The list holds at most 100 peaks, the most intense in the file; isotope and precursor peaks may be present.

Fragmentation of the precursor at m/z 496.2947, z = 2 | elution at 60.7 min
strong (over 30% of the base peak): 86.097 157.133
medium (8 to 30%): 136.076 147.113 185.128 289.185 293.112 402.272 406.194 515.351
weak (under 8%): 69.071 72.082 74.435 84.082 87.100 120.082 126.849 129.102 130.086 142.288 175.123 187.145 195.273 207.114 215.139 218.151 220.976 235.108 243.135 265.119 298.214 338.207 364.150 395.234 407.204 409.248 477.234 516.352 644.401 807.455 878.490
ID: IAYELLAAK
How sure: 99%
Lower-ranked matches: none in contention
Modifications: none; Elemental formula: C47H78N10O13; Precursor error: -0.1 ppm; Intensity explained: 89%; Bond coverage: 8 of 8; From protein: Immunoglobulin A1 protease (iga, Q97QP7); Protein positions: 1843-1851; Order not fixed by the main ion series: none
Ion assignments: 147.113 (y1 +K), 218.151 (y2 +A), 289.185 (y3 +A), 402.272 (y4 +L), 515.351 (y5 +L), 644.401 (y6 +E), 807.455 (y7 +Y), 878.490 (y8 +A), 185.128 (b2 +IA), 477.234 (b4 +YE), 129.102 (y1-H2O), 130.086 (y1-NH3), 395.234 (y7-H2O²⁺), 157.133 (a2), 207.114 (int. AY-CO), 215.139 (int. EL-CO), 235.108 (int. AY), 243.135 (int. EL), 265.119 (int. YE-CO), 293.112 (int. YE), 298.214 (int. LLA), 364.150 (int. AYE), 406.194 (int. YEL), 84.082 (K-NH3 immonium), 86.097 (L/I immonium), 136.076 (Y immonium), 87.100 (L/I immonium isotope), 516.352 (y5 isotope)

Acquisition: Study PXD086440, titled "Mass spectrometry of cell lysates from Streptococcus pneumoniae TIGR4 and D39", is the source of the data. Species listed for the study: Streptococcus pneumoniae TIGR4 and Streptococcus pneumoniae D39. Experimental condition: strain: TIGR4; genotype: wild type; material: cell lysate; extract: size-exclusion fractions 4-5, >10 kDa, SDS-PAGE band. Cleaved with trypsin. MS instrument: Q Exactive HF.